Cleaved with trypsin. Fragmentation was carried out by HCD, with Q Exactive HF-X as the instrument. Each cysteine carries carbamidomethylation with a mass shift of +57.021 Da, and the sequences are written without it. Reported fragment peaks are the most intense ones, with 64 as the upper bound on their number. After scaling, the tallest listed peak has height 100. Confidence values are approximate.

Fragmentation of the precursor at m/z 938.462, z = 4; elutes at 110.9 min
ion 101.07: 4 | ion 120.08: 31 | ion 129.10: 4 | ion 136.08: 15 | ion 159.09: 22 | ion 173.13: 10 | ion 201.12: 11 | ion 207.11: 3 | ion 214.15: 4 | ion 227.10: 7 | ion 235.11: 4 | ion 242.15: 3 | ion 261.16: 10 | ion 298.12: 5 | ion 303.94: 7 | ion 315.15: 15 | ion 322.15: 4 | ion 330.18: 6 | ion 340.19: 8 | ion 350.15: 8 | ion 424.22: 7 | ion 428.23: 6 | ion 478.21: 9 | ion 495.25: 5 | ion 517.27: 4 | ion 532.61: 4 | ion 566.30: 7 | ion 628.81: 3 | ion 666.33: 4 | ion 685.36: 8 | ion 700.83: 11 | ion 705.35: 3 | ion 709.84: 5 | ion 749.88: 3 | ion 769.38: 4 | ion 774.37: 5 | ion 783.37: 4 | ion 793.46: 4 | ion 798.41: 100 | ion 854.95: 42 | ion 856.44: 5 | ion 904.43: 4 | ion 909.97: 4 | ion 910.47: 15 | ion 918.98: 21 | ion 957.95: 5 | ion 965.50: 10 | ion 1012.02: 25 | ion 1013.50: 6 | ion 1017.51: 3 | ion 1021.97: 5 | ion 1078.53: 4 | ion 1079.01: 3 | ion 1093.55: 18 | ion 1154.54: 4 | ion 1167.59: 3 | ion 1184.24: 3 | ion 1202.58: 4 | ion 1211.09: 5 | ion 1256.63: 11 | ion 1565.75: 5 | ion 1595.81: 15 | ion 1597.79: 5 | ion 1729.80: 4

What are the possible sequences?
- LSFSNFAHLGQESFYWQLPEIYQGDKVAAYGGK: 99%

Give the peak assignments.
261.16 y3, 424.22 y4, 495.25 y5, 566.30 y6, 793.46 y8, 965.50 y10, 1093.55 y11, 1256.63 y12, 628.81 y12(2+), 685.36 y13(2+), 749.88 y14(2+), 1595.81 y15, 798.41 y15(2+), 532.61 y15(3+), 854.95 y16(2+), 918.98 y17(2+), 1012.02 y18(2+), 1184.24 y31(3+), 201.12 b2, 904.43 b8, 1017.51 b9, 1202.58 b11, 666.33 b12(2+), 709.84 b13(2+), 1565.75 b14, 783.37 b14(2+), 957.95 b16(2+), 1021.97 b17(2+), 1078.53 b18(2+), 129.10 y1-H2O, 909.97 y17-H2O(2+), 910.47 y17-NH3(2+), 330.18 b3-H2O, 700.83 b13-H2O(2+), 774.37 b14-H2O(2+), 173.13 a2, 207.11 int. SF-CO, 214.15 int. QL-CO, 227.10 int. PE, 235.11 int. SF, 242.15 int. QL, 315.15 int. WQ, 322.15 int. YW-CO, 340.19 int. LPE, 350.15 int. YW, 428.23 int. WQL, 478.21 int. YWQ, 101.07 imm(Q), 120.08 imm(F), 136.08 imm(Y), 159.09 imm(W)

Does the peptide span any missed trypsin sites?
Total missed: 1 (after K26).

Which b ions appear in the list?
b2, b8, b9, b11, b12, b13, b14, b16, b17 and b18.

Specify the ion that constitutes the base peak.
Assignment for m/z 798.41: y15(2+), i.e. the last 15 residues (PEIYQGDKVAAYGGK), charge 2+.

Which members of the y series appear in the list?
y3, y4, y5, y6, y8, y10, y11, y12, y13, y14, y15, y16, y17, y18 and y31.